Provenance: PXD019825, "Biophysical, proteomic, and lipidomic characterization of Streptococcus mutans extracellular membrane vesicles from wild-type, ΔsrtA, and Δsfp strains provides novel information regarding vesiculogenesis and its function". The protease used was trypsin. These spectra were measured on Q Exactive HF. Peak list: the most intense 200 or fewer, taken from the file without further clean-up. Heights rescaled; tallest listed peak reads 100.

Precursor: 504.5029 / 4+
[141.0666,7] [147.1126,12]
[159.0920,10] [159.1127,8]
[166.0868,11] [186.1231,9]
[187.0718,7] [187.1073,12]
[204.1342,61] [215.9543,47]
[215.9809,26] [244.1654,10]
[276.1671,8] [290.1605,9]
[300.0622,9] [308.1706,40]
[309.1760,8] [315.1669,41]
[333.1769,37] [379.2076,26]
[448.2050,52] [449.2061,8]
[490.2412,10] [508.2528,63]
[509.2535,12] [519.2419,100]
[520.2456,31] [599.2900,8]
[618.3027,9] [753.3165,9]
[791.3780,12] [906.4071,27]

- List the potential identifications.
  {"GLHAEPWDKYISVADEGK": "very high, 99%"}

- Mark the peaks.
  {"519.2419": "y5+", "508.2528": "b5+", "204.1342": "y2+", "448.2050": "y4+", "315.1669": "y3-H2O+", "308.1706": "b3+", "333.1769": "y3+", "520.2456": "y5+ M+1", "906.4071": "b8+", "379.2076": "b4+", "147.1126": "y1+", "187.1073": "y2-NH3+", "509.2535": "b5+ M+1", "791.3780": "b7+", "159.0920": "imm W", "490.2412": "b5-H2O+", "618.3027": "y6+", "290.1605": "b3-H2O+", "186.1231": "y2-H2O+", "599.2900": "b10++", "449.2061": "y4+ M+1", "309.1760": "b3+ M+1", "187.0718": "int(AD)"}

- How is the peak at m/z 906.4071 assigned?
  The ion b8+ gives the peak at m/z 906.4071; it corresponds to the first 8 residues (GLHAEPWD), charge 1+.

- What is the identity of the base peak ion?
  m/z 519.2419 is assigned as y5+, that is, the last 5 residues (ADEGK), charge 1+.

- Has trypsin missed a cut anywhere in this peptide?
  Count: 1. Location: after K9.